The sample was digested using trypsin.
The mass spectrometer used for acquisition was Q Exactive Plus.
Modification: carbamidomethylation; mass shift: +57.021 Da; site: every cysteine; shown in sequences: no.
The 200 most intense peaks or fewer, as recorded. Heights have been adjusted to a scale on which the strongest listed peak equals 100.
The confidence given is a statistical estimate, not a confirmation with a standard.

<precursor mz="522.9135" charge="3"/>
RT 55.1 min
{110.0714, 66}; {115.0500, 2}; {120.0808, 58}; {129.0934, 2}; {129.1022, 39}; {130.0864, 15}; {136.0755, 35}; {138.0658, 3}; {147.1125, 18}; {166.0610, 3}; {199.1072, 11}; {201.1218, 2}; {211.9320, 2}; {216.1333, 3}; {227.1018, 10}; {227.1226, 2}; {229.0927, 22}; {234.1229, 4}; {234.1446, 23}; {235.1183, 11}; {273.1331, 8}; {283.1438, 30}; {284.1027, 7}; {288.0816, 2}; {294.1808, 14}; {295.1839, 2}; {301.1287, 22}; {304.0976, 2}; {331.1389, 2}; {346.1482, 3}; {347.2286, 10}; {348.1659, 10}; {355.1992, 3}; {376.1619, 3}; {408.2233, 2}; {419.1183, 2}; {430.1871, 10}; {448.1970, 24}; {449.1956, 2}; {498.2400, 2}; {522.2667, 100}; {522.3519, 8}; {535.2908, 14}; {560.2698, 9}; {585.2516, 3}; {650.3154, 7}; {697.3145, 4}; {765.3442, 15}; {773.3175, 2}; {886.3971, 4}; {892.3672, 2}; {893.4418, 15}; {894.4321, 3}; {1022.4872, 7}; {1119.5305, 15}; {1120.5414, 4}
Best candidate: FYHPEKDDGMLSK, near certain, 99%
Elemental formula: C70H103N17O22S
Monoisotopic mass: 1565.7184 Da
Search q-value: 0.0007
Stretches of unproven order: F1-H3, G9-M10
What each peak is: 147.1125 (y1), 234.1446 (y2), 347.2286 (y3), 535.2908 (y5), 650.3154 (y6), 765.3442 (y7), 893.4418 (y8), 1022.4872 (y9), 1119.5305 (y10), 560.2698 (y10++), 448.1970 (b3), 129.1022 (y1-H2O), 130.0864 (y1-NH3), 216.1333 (y2-H2O), 430.1871 (b3-H2O), 283.1438 (a2), 199.1072 (internal-PE-CO), 201.1218 (internal-LS), 227.1018 (internal-PE), 235.1183 (internal-HP), 273.1331 (internal-YH-CO), 288.0816 (internal-DDG), 301.1287 (internal-YH), 304.0976 (internal-DGM), 355.1992 (internal-PEK), 585.2516 (internal-PEKDD), 110.0714 (imm(H)), 120.0808 (imm(F)), 136.0755 (imm(Y)), 1120.5414 (y10 iso1)